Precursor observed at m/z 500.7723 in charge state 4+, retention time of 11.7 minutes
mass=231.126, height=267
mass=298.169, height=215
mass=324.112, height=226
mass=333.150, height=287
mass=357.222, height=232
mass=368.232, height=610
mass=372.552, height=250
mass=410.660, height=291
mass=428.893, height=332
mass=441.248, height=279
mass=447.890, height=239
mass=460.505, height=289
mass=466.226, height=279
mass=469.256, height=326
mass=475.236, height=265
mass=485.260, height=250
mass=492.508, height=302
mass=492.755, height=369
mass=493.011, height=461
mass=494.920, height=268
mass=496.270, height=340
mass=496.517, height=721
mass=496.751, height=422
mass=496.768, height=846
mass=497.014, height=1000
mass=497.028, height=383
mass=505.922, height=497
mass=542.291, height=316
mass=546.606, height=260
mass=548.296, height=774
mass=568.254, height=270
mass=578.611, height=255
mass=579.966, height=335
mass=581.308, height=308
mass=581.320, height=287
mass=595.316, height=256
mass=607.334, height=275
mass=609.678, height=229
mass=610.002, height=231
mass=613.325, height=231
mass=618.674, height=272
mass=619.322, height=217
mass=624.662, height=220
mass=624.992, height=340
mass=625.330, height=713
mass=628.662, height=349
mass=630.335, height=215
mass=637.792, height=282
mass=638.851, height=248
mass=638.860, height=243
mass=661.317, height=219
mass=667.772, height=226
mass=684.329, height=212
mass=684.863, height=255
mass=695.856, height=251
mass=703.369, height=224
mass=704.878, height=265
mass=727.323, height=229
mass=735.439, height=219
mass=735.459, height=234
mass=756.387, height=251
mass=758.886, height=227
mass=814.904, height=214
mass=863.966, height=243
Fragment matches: 298.169 (b(5) 2+) | 357.222 (y(3)) | 368.232 (y(6) 2+) | 469.256 (y(11) 3+) | 496.270 (p-H2O 4+) | 496.517 (p-NH3 4+) | 496.768 (p-NH3 4+ M+1) | 497.014 (p-NH3 4+ M+2) | 505.922 (b(12) 3+) | 595.316 (b(5)) | 618.674 (b(15) 3+) | 624.662 (y(15) 3+) | 624.992 (y(15) 3+ M+1) | 625.330 (y(15) 3+ M+2) | 630.335 (y(10)-NH3 2+) | 638.860 (y(10) 2+) | 703.369 (y(11) 2+) | 735.459 (y(6))
First choice: KTEVHESYYKHLKPLQ (prob. 90%)
Modified residues: none; Chemical formula: C92H142N24O26; Calculated mass: 1999.0527 Da; Matched intensity: 36%; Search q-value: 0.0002

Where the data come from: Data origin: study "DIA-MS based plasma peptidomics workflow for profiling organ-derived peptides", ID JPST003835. The sample originates from Mus musculus. The peptides were analyzed without enzymatic digestion. Which instrument? timsTOF HT.